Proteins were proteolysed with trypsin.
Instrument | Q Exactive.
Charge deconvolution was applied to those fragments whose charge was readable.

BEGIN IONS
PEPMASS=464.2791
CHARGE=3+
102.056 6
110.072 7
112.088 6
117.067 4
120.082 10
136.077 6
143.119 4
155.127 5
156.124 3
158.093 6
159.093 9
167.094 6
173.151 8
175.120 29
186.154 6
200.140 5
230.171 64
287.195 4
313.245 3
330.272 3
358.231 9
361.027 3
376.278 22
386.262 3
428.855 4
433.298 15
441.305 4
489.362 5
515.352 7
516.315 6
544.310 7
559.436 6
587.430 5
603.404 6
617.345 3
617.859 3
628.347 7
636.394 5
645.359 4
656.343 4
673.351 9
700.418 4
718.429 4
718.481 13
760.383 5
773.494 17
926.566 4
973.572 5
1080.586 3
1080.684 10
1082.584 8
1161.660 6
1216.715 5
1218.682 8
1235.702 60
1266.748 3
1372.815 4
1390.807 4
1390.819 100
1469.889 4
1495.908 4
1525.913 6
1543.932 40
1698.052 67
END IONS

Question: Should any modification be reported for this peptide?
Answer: Yes, the peptide bears a TMT 6/10/11-plex tag on the N-terminus and a TMT 6/10/11-plex tag on K7.

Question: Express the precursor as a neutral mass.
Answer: Neutral mass = 3 × (m/z − 1.00728) = 1389.815 Da.

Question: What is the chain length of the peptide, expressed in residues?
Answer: The peptide is 8 residues long.

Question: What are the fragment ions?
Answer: {"175.120": "y1 +R", "718.481": "y4 +SVK(tmt)", "287.195": "b1 +(tmt)-G", "358.231": "b2 +A", "544.310": "b3 +W", "673.351": "b4 +E", "760.383": "b5 +S", "1216.715": "b7 +VK(tmt)", "158.093": "y1-NH3", "515.352": "y2-NH3", "516.315": "a3", "645.359": "a4", "1390.819": "precursor", "102.056": "immonium E", "112.088": "immonium R-NH3", "159.093": "immonium W", "230.171": "tag ion"}

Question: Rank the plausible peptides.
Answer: (tmt)-GAWESVK(tmt)R [very strong]

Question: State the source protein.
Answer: NAD-glutamate dehydrogenase (gudB, Q0KBX7), residues 966 to 973.